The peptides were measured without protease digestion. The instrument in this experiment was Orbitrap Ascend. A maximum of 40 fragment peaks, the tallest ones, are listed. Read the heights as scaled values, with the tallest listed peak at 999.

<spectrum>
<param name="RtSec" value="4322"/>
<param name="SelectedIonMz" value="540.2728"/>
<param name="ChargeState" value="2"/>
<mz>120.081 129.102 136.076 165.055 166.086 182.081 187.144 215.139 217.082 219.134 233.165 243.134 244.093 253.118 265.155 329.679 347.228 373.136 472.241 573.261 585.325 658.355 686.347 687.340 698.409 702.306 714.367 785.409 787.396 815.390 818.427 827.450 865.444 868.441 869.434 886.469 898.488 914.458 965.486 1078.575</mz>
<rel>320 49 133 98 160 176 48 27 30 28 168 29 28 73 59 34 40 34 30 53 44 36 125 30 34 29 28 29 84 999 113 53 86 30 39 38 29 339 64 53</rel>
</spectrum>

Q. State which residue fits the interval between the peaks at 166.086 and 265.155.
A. Difference 99.069, in line with valine (V) (residue mass 99.068).

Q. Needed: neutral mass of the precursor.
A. 1078.531 Da, from (m/z − 1.00728) × 2.

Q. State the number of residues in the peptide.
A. It contains 9 residues.

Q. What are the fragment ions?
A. imm(F) at 120.08, y(1) at 166.09, internal IE-CO at 215.14, b(2) at 217.08, internal IE at 243.13, y(2) at 265.16, b(5) at 573.26, a(6) at 658.36, b(6) at 686.35, a(7) at 787.40, b(7) at 815.39, a(8) at 886.47, b(8) at 914.46

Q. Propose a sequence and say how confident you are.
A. SEREAIEVF, 99%
Apparently also in the isolation window: DEKVLIEAY [z=2] - y(1) at 182.08, y(2) at 253.12, b(4) at 472.24, b(5) at 585.33, b(6) at 698.41, b(7) at 827.45, b(8) at 898.49